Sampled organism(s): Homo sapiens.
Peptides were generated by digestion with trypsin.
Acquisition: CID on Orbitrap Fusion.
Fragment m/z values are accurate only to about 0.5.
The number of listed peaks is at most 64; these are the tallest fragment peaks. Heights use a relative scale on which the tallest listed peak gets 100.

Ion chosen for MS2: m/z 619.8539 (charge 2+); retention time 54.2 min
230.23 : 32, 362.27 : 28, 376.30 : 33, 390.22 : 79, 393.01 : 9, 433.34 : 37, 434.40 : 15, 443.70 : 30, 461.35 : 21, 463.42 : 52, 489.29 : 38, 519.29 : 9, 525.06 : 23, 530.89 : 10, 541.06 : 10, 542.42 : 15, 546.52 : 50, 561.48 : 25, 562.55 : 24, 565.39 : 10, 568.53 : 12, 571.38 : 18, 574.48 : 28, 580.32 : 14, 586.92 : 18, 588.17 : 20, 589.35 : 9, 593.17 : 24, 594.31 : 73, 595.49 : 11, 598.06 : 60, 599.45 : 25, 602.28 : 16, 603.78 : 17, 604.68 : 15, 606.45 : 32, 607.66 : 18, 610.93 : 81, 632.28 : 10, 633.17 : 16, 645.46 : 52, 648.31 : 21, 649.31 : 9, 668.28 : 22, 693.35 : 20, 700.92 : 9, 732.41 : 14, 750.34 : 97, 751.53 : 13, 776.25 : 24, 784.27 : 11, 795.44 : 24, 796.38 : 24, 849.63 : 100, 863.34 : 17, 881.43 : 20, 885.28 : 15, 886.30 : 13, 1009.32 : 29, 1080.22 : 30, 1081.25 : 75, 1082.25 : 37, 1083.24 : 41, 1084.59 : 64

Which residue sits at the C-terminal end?
Lysine, symbol K.

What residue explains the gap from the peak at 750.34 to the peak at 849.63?
It works out to 99.29, which fits valine (V) (residue mass 99.07).

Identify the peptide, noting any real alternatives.
[TMT6plex]-C[Carbamidomethyl]VGVMSK[TMT6plex]
Assignment confidence: 0.99

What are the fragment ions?
a1 (362.27), y1 (376.30), b1 (390.22), a2 (461.35), y2 (463.42), b2 (489.29), b3 (546.52), y3 (594.31), y3 isotope (595.49), p-H2O++ (610.93), b4 (645.46), y4 (693.35), y5-H2O (732.41), y5 (750.34), y5 isotope (751.53), b5 (776.25), y6 (849.63), b6 (863.34)

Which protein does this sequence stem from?
TATA-binding protein-associated factor 172 (BTAF1, O14981), residues 1129 to 1135.

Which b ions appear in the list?
b1, b2, b3, b4, b5 and b6.